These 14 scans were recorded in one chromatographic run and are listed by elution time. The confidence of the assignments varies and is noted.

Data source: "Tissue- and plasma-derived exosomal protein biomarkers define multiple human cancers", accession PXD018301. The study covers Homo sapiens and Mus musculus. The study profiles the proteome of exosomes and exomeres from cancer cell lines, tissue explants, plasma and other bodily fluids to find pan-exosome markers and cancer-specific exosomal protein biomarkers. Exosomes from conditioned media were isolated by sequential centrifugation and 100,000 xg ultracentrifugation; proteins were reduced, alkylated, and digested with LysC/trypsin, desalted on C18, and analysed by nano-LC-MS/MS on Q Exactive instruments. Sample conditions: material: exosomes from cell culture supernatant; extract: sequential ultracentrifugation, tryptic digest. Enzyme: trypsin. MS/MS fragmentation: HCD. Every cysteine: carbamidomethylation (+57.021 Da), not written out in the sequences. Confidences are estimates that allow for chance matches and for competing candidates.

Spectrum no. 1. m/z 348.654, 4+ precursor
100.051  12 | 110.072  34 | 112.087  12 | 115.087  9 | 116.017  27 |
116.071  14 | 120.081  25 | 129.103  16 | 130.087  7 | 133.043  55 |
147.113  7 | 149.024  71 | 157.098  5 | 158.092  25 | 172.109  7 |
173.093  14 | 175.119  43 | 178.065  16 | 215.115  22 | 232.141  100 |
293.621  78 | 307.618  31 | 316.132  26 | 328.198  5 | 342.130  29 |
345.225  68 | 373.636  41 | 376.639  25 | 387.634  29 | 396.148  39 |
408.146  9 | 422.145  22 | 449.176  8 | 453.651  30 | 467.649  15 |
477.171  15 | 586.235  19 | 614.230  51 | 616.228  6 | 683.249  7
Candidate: RCCHCCLLGR (99%)
Matched intensity: 49%; Measured neutral mass: 1390.587 Da
Fragment matches: immonium H = 110.072, immonium R-NH3 = 112.087, immonium C(cam) = 133.043, y(1)-NH3 = 158.092, y(1) = 175.119, y(2)-NH3 = 215.115, y(2) = 232.141, b(4)^2+ = 307.618, y(3)-NH3 = 328.198, y(3) = 345.225, b(5)^2+ = 387.634, a(3) = 449.176, b(6)^2+ = 467.649, b(3) = 477.171, a(4) = 586.235, b(4) = 614.230

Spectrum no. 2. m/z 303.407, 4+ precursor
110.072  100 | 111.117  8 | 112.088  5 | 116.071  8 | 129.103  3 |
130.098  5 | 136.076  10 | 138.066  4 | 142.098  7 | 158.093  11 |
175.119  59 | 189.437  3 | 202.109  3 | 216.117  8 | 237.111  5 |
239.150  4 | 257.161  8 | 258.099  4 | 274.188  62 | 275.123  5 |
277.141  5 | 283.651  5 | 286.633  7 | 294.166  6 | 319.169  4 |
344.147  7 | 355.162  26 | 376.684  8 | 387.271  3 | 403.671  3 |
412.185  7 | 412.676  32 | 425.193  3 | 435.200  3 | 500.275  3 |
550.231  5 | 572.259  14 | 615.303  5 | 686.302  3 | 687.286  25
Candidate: HHRYDDLVR (99%)
Matched intensity: 75%; Measured neutral mass: 1209.599 Da
Fragment matches: immonium H = 110.072, immonium R-NH3 = 112.088, immonium Y = 136.076, b(2)^2+ = 138.066, y(1)-NH3 = 158.093, y(1) = 175.119, b(3)^2+ = 216.117, b(5)^3+ = 237.111, y(2)-NH3 = 257.161, y(2) = 274.188, b(2) = 275.123, int. HR = 294.166, int. DDL = 344.147, b(5)^2+ = 355.162, y(3) = 387.271, b(6)-H2O^2+ = 403.671, b(6)^2+ = 412.676, int. RYD = 435.200, int. HRYD = 572.259

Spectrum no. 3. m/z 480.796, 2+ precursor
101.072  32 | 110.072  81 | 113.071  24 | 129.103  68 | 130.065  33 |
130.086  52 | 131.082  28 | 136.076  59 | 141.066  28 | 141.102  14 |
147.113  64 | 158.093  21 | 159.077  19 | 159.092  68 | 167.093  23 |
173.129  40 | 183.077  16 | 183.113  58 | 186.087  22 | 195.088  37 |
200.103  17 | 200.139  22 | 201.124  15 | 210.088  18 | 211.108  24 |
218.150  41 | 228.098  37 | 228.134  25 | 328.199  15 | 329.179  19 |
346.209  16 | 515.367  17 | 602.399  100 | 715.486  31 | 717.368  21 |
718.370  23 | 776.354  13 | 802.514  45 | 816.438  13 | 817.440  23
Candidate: GTSLSIRVK (99%)
Matched intensity: 37%; Measured neutral mass: 959.577 Da
Fragment matches: y(1)-H2O = 129.103, y(1)-NH3 = 130.086, a(2) = 131.082, b(2)-H2O = 141.066, y(1) = 147.113, b(2) = 159.077, b(3)-H2O = 228.098, y(4) = 515.367, y(5) = 602.399, y(6) = 715.486, y(7) = 802.514

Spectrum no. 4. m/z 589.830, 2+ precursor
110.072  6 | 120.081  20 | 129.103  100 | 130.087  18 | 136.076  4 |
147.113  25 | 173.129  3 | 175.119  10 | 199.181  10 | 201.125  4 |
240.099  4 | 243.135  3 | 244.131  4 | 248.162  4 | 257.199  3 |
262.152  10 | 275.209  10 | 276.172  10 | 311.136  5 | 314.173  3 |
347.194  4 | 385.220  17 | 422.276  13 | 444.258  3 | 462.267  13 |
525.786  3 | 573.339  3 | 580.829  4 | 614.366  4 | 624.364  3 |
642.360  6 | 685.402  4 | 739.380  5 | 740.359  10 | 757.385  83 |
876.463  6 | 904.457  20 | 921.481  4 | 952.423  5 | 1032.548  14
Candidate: RIDGSLDFKK (99%)
Matched intensity: 78%; Measured neutral mass: 1177.645 Da
Fragment matches: immonium F = 120.081, y(1)-H2O = 129.103, y(1)-NH3 = 130.087, y(1) = 147.113, int. SL-CO = 173.129, int. SL = 201.125, y(2)-H2O = 257.199, y(2) = 275.209, int. FK = 276.172, b(3) = 385.220, y(3) = 422.276, parent-H2O^2+ = 580.829, a(6) = 614.366, b(6) = 642.360, b(7)-H2O = 739.380, b(7)-NH3 = 740.359, b(7) = 757.385, a(8) = 876.463, b(8) = 904.457, b(9) = 1032.548

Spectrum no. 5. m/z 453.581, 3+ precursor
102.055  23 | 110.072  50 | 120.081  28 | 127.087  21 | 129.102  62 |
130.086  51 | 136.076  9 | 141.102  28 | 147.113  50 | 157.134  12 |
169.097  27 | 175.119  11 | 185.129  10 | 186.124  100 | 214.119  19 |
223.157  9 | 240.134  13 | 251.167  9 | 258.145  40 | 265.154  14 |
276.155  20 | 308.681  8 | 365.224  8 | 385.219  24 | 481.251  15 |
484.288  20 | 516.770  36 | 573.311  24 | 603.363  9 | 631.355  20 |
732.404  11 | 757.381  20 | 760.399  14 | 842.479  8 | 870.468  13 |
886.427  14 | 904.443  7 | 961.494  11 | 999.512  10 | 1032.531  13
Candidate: NVIAGIRETEEK (90%)
Matched intensity: 54%; Measured neutral mass: 1357.721 Da
Fragment matches: immonium E = 102.055, y(1)-H2O = 129.102, y(1)-NH3 = 130.086, y(1) = 147.113, int. IA-CO = 157.134, int. IA = 185.129, a(2) = 186.124, b(2) = 214.119, y(2)-H2O = 258.145, y(2) = 276.155, y(8)^2+ = 481.251, y(9)^2+ = 516.770, y(10)^2+ = 573.311, y(8) = 961.494, y(9) = 1032.531

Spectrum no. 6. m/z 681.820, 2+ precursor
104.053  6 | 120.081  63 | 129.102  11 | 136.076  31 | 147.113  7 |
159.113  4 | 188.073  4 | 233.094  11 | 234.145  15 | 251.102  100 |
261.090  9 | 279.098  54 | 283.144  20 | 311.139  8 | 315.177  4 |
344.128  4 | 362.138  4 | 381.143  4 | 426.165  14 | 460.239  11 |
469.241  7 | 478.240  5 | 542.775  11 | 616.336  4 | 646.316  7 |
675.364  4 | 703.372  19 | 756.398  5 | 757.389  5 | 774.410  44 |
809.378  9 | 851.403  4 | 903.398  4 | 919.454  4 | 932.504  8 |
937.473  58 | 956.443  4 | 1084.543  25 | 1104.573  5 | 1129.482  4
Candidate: DYFYASRPESK (99%)
Matched intensity: 87%; Measured neutral mass: 1361.625 Da
Fragment matches: immonium F = 120.081, y(1)-H2O = 129.102, immonium Y = 136.076, y(1) = 147.113, y(2) = 234.145, a(2) = 251.102, b(2)-H2O = 261.090, b(2) = 279.098, int. YF-CO = 283.144, int. YF = 311.139, int. ASR = 315.177, b(3) = 426.165, y(4) = 460.239, y(8)^2+ = 469.241, int. YASR = 478.240, y(9)^2+ = 542.775, y(5) = 616.336, y(6) = 703.372, y(7)-H2O = 756.398, y(7)-NH3 = 757.389, y(7) = 774.410, b(7) = 903.398, y(8)-H2O = 919.454, y(8) = 937.473, y(9) = 1084.543

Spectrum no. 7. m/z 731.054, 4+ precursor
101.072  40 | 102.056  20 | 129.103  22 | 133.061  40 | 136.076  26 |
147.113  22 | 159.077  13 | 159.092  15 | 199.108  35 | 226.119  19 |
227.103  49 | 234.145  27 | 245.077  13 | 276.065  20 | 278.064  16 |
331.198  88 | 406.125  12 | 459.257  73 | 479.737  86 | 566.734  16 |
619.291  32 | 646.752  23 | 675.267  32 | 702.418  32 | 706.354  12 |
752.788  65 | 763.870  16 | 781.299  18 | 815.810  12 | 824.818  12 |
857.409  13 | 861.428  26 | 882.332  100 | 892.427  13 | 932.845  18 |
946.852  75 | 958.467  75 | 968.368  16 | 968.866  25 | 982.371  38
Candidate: GWRCDGERDCPDGSDEAPEICPQSK (99%)
Matched intensity: 72%; Measured neutral mass: 2920.187 Da
Fragment matches: immonium Q = 101.072, immonium E = 102.056, y(1)-H2O = 129.103, y(1) = 147.113, immonium W = 159.092, int. PE-CO = 199.108, int. PQ = 226.119, int. PE = 227.103, y(2) = 234.145, int. DE = 245.077, int. CD = 276.065, y(4) = 459.257, y(8)^2+ = 479.737, b(9)^2+ = 566.734, y(5) = 619.291, b(10)^2+ = 646.752, b(5) = 675.267, b(12)^2+ = 752.788, b(13)^2+ = 781.299, b(14)-H2O^2+ = 815.810, b(14)^2+ = 824.818, b(15)^2+ = 882.332, b(16)^2+ = 946.852, y(8) = 958.467, b(17)^2+ = 982.371

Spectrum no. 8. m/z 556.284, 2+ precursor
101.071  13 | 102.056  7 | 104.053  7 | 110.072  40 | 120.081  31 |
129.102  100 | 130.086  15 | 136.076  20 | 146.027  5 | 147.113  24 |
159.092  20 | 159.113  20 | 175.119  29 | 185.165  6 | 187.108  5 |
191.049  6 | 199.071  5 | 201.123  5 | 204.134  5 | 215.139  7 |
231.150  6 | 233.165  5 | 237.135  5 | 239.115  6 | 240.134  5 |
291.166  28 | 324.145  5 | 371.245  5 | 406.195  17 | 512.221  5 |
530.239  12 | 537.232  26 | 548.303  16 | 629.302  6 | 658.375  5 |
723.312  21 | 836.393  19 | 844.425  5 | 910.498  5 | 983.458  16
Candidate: KFIWMDGSK (99%)
Matched intensity: 56%; Measured neutral mass: 1110.553 Da
Fragment matches: immonium M = 104.053, immonium F = 120.081, y(1)-H2O = 129.102, y(1)-NH3 = 130.086, y(1) = 147.113, immonium W = 159.092, y(3) = 291.166, b(3)-H2O = 371.245, y(4) = 406.195, y(5) = 537.232, y(6) = 723.312, y(7) = 836.393, y(8) = 983.458

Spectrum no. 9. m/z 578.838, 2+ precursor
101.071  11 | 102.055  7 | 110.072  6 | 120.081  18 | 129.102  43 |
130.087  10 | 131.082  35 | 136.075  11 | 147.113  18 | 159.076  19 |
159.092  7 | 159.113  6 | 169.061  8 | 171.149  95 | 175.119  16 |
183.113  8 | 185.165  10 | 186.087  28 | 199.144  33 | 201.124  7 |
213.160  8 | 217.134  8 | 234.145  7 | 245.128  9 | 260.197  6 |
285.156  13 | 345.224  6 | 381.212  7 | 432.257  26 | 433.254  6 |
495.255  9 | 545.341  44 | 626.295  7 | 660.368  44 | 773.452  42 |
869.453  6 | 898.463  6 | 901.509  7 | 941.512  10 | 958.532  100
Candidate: VVGQLDISVAR (99%)
Matched intensity: 64%; Measured neutral mass: 1155.661 Da
Fragment matches: immonium Q = 101.071, a(2) = 171.149, y(1) = 175.119, int. IS-H2O = 183.113, int. GQ = 186.087, b(2) = 199.144, int. IS = 201.124, int. VGQ = 285.156, y(3) = 345.224, y(4) = 432.257, y(5) = 545.341, y(6) = 660.368, y(7) = 773.452, y(8) = 901.509, y(9)-NH3 = 941.512, y(9) = 958.532

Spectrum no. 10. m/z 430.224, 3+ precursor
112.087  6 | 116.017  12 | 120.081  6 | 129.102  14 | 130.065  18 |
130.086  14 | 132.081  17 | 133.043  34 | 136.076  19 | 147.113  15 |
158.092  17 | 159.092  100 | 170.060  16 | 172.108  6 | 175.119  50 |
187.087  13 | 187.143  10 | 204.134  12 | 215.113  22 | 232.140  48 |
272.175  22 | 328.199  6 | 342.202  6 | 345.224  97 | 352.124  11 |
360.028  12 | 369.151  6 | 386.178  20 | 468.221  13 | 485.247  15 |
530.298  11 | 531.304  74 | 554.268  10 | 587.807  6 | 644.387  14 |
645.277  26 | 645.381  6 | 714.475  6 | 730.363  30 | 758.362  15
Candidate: NDRVCLWIGR (99%)
Matched intensity: 71%; Measured neutral mass: 1287.650 Da
Fragment matches: immonium R-NH3 = 112.087, immonium C(cam) = 133.043, y(1)-NH3 = 158.092, immonium W = 159.092, y(1) = 175.119, y(2)-NH3 = 215.113, y(2) = 232.140, y(3)-NH3 = 328.199, y(3) = 345.224, b(3)-NH3 = 369.151, b(3) = 386.178, b(4)-NH3 = 468.221, b(4) = 485.247, y(8)^2+ = 530.298, y(4) = 531.304, y(9)^2+ = 587.807, y(5) = 644.387, b(5) = 645.277, a(6) = 730.363, b(6) = 758.362

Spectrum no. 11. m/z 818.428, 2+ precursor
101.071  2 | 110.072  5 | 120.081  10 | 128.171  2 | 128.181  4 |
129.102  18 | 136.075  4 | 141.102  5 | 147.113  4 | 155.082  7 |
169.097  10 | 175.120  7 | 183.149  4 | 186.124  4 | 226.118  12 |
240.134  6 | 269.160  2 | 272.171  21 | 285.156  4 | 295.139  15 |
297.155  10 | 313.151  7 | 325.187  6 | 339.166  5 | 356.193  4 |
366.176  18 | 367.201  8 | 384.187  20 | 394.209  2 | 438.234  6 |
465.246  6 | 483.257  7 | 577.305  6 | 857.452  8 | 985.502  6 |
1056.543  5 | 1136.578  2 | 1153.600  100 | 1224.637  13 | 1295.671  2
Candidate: VSGPAAPAQSYTALFR (90%)
Matched intensity: 65%; Measured neutral mass: 1634.841 Da
Fragment matches: immonium Q = 101.071, immonium F = 120.081, immonium Y = 136.075, int. GP = 155.082, b(2)-H2O = 169.097, y(1) = 175.120, b(3)-H2O = 226.118, int. PAA = 240.134, int. PAQ = 297.155, int. SGPA = 313.151, int. PAQS = 384.187, b(5)-H2O = 394.209, b(6)-H2O = 465.246, b(6) = 483.257, y(10)^2+ = 577.305, y(7) = 857.452, y(8) = 985.502, y(9) = 1056.543, y(10)-NH3 = 1136.578, y(10) = 1153.600, y(11) = 1224.637, y(12) = 1295.671

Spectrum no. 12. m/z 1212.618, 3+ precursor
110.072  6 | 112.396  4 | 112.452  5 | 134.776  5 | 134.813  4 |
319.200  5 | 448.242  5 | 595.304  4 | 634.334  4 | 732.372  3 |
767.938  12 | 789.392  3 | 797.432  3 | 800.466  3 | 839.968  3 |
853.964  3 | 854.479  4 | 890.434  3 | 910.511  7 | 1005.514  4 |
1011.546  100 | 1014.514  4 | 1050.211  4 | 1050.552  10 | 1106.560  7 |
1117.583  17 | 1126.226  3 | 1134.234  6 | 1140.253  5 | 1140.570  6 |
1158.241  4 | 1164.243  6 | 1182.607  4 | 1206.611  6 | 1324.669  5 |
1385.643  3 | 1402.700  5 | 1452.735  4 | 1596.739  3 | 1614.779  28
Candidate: LCVDLRRPQELVNLLSDPDQGVEVTGHFETAK (90%)
Matched intensity: 64%; Measured neutral mass: 3634.832 Da
Fragment matches: immonium H = 110.072, y(3) = 319.200, y(4) = 448.242, y(5) = 595.304, b(10)^2+ = 634.334, y(6) = 732.372, y(7) = 789.392, b(13)^2+ = 797.432, b(14)^2+ = 853.964, y(8) = 890.434, b(15)^2+ = 910.511, b(17)^2+ = 1011.546, b(19)^2+ = 1117.583, parent-H2O^3+ = 1206.611, y(13) = 1402.700, b(26)^2+ = 1452.735, y(15) = 1614.779

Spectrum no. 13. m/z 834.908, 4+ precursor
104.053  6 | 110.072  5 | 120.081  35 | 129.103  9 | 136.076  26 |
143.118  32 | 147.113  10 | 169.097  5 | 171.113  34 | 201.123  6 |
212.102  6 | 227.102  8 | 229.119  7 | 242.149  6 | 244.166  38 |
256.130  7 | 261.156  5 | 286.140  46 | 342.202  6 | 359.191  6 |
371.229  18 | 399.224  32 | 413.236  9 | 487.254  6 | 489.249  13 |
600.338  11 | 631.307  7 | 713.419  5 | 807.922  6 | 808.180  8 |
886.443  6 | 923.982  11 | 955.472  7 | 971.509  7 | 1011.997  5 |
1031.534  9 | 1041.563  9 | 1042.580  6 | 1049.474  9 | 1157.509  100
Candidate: TPMEIFVCAYFMPASPNPELPDVKLPMNK (60%)
Measured neutral mass: 3335.603 Da
Fragment matches: immonium M = 104.053, immonium F = 120.081, y(1)-H2O = 129.103, immonium Y = 136.076, y(1) = 147.113, a(2) = 171.113, int. PAS = 256.130, y(2) = 261.156, y(4) = 489.249, y(17)^2+ = 923.982, y(9) = 1041.563, b(9) = 1049.474

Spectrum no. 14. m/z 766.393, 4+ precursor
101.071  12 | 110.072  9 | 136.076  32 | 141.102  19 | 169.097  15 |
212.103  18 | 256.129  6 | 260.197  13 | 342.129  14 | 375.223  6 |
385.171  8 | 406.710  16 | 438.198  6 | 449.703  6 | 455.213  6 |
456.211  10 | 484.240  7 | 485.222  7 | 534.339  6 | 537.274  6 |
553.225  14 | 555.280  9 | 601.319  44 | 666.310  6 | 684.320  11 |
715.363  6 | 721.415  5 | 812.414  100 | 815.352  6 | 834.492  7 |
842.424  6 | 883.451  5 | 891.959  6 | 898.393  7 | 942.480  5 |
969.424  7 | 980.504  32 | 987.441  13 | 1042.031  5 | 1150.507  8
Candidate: APSAEVEMTAYVILAHVTAQPAPNPEDLK (98%)
Matched intensity: 91%; Measured neutral mass: 3061.543 Da
Fragment matches: immonium Q = 101.071, immonium H = 110.072, immonium Y = 136.076, a(2) = 141.102, b(2) = 169.097, int. PN = 212.103, b(3) = 256.129, y(2) = 260.197, int. PED = 342.129, y(3) = 375.223, int. PSAE = 385.171, y(7)^2+ = 406.710, b(5)-H2O = 438.198, int. PEDL = 455.213, b(5) = 456.211, int. PSAEV = 484.240, int. PNPED = 553.225, b(6) = 555.280, y(5) = 601.319, b(7)-H2O = 666.310, b(7) = 684.320, y(6) = 715.363, y(7) = 812.414, b(8) = 815.352, b(16)^2+ = 842.424, y(8) = 883.451, b(17)^2+ = 891.959, b(9)-H2O = 898.393, b(18)^2+ = 942.480, y(9) = 980.504, b(10) = 987.441, b(20)^2+ = 1042.031, b(11) = 1150.507